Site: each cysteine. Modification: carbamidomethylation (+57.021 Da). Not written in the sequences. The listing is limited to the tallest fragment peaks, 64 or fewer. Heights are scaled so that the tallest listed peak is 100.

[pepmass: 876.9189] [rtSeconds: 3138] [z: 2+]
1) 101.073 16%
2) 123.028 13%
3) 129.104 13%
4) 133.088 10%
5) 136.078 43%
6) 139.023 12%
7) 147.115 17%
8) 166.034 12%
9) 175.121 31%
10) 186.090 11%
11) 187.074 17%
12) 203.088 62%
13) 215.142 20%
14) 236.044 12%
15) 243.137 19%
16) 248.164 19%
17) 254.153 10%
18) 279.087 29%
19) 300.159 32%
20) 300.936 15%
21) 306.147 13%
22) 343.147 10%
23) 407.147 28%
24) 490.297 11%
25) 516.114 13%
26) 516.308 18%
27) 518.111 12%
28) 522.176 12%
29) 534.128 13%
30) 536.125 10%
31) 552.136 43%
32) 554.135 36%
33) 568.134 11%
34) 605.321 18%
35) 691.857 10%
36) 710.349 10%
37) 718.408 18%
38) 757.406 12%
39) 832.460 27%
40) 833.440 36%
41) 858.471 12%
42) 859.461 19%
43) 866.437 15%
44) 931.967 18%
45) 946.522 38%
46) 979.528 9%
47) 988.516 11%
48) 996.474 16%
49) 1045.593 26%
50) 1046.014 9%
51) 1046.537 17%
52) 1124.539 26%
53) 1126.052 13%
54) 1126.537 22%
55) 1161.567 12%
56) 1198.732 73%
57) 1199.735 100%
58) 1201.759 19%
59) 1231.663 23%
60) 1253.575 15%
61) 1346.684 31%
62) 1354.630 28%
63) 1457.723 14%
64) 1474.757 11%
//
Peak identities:
946.522 y8+
833.440 y7+
1346.684 y12+
279.087 b2+
407.147 b3+
1045.593 y9+
1231.663 y11+
248.164 y2+
718.408 y6+
605.321 y5+
147.115 y1+
101.073 imm. Q
1457.723 y13-NH3+
129.104 y1-H2O+
522.176 b4+
490.297 y4+
1474.757 y13+
343.147 b3-CH4SO+
Shortlist: {"MM(ox)QDGEVLDIDEITK": 0.60, "M(ox)MQDGEVLDIDEITK": 0.35}
Taxon: Carnobacterium divergens
Observed mass: 1751.823 Da
Likely co-fragmented peptide: EGIVTEGASTNMWMVK, 2+, precursor 876.93. Ions: b2+ 187.074, b3+ 300.159, y8+ 996.474, y10+ 1124.539, y11+ 1253.575, y12+ 1354.630

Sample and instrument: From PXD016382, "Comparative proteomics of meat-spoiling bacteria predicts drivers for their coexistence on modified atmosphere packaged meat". The sample: material: bacterial cells; medium: meat simulation medium; time: exponential growth phase. The protease here was trypsin. Precursors were fragmented using HCD; instrument: Q Exactive HF-X.